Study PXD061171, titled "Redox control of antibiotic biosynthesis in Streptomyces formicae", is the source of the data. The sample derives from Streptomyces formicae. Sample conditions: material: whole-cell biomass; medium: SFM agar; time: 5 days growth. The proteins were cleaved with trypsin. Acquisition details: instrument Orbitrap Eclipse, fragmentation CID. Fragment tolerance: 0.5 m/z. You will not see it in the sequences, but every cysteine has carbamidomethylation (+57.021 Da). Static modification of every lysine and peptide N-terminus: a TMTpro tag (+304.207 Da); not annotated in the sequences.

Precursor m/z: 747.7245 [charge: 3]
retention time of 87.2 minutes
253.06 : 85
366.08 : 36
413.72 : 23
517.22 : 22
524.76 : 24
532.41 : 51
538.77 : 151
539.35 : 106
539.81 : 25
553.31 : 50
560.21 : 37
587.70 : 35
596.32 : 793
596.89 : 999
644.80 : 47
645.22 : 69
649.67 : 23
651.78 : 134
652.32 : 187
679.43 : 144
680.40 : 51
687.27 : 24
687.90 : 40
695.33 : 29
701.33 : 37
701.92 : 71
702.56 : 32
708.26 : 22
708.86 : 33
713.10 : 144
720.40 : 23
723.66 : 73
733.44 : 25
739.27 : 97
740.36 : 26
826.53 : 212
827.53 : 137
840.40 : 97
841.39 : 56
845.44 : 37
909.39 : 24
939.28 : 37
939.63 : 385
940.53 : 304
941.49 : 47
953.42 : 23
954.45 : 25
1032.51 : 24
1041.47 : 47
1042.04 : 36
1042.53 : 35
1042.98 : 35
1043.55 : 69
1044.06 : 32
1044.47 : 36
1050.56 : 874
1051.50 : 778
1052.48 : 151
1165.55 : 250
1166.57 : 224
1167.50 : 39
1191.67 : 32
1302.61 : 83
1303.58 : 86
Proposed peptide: INFFIHDPITGEQYSR
Assignment confidence: 99%
Chemical formula: C97[13C]7H154N24[15N]2O29 | Calculated mass: 2240.1551 Da | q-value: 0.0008 | Stretches of unproven order: I1-N2, G11-E12, Q13-R16
Marked peaks:
553.31 → y4
739.27 → y6
840.40 → y7
953.42 → y8
1050.56 → y9
1165.55 → y10
1302.61 → y11
651.78 → y11++
532.41 → b2
679.43 → b3
826.53 → b4
939.63 → b5
538.77 → b6++
1191.67 → b7
596.32 → b7++
644.80 → b8++
701.33 → b9++
1032.51 → y9-H2O
680.40 → b3 M+1
740.36 → y6 M+1
827.53 → b4 M+1
841.39 → y7 M+1
1166.57 → y10 M+1